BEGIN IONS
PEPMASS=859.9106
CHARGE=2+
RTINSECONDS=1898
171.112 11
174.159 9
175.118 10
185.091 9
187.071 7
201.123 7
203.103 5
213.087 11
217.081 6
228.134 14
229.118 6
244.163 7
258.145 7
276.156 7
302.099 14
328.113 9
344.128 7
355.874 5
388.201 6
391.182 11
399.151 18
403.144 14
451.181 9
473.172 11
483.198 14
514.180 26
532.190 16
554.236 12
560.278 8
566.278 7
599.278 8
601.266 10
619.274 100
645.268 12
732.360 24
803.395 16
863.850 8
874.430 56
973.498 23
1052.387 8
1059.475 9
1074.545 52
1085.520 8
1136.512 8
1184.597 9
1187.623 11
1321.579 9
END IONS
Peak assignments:
y2 276.156
y3 391.182
y5 619.274
y6 732.360
y7 803.395
y8 874.430
y9 973.498
y10 1074.545
y11 1187.623
b5 532.190
b6 645.268
y2-18 258.145
y5-18 601.266
b2-18 213.087
b3-18 328.113
b4-18 399.151
b5-18 514.180
a2 203.103
int(VA) 171.112
int(DA) 187.071
int(TV) 201.123
int(TD) 217.081
int(DI) 229.118
int(DAD) 302.099
int(PMD) 344.128
int(TDAD) 403.144
int(PMDE) 473.172
Peptide candidates:
* ETDADITVAALPMDEK, probability 0.99
PTMs: none
Theoretical neutral mass: 1717.8080 Da
Precursor error: -0.8 ppm
Explained intensity: 74%
Bonds covered: 9 of 15
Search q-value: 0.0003
Neutral mass: 1717.807 Da

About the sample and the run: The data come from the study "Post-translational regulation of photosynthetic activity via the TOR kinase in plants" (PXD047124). The sample was obtained from Nicotiana benthamiana. Sample details: material: leaf; treatment: biotin labelling; time: 30 min; extract: streptavidin enrichment of biotinylated proteins. Cleaved with trypsin. Instrument used: Q Exactive. Fragmentation used: HCD.